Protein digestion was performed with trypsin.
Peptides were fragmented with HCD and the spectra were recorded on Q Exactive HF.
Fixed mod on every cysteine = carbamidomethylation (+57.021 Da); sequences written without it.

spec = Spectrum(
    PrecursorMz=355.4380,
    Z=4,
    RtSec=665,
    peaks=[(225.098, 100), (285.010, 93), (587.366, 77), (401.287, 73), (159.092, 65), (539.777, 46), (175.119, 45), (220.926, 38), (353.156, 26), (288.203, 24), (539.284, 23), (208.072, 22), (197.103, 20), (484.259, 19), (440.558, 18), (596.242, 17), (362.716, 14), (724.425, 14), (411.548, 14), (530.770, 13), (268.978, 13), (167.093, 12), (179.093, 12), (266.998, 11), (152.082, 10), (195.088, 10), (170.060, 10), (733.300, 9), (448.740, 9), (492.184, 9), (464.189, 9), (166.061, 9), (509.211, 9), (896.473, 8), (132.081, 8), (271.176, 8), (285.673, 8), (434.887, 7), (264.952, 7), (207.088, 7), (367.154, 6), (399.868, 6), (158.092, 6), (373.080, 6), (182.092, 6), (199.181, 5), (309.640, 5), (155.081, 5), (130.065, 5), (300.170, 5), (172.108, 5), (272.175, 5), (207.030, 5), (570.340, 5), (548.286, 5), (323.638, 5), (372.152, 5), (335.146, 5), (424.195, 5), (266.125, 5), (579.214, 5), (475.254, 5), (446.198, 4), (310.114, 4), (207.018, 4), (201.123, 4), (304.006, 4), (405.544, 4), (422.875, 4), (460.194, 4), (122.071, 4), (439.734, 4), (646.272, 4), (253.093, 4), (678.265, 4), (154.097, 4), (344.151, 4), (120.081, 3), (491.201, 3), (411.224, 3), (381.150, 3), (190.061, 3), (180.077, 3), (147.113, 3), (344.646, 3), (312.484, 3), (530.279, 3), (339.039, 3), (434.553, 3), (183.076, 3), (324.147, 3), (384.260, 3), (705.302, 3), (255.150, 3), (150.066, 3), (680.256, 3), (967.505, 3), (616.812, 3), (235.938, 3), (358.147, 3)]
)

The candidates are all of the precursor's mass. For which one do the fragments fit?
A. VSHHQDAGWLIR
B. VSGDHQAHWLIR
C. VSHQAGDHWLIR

Choice C, VSHQAGDHWLIR. Count of matched b and y ions: 9 for A, 9 for B and 14 for C.

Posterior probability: 99%
Peak assignments: [(158.092, "y1-17"), (159.092, "imm(W)"), (175.119, "y1"), (197.103, "int(SH-28)"), (207.088, "int(SH-18)"), (225.098, "int(SH)"), (253.093, "int(DH)"), (266.125, "int(HQ)"), (271.176, "y2-17"), (272.175, "int(WL-28)"), (285.673, "y4-17^2"), (288.203, "y2"), (300.170, "int(WL)"), (310.114, "int(GDH)"), (324.147, "int(HW)"), (335.146, "int(SHQ-18)"), (353.156, "int(SHQ)"), (362.716, "y5^2"), (372.152, "int(QAGD)"), (381.150, "int(AGDH)"), (384.260, "y3-17"), (401.287, "y3"), (411.224, "y6-18^2"), (411.548, "y10^3"), (424.195, "int(SHQA)"), (439.734, "y7-18^2"), (440.558, "y11^3"), (448.740, "y7^2"), (475.254, "y8-18^2"), (484.259, "y8^2"), (539.284, "y9-18^2"), (539.777, "y9-17^2"), (548.286, "y9^2"), (570.340, "y4-17"), (587.366, "y4"), (616.812, "y10^2"), (724.425, "y5"), (896.473, "y7"), (967.505, "y8")]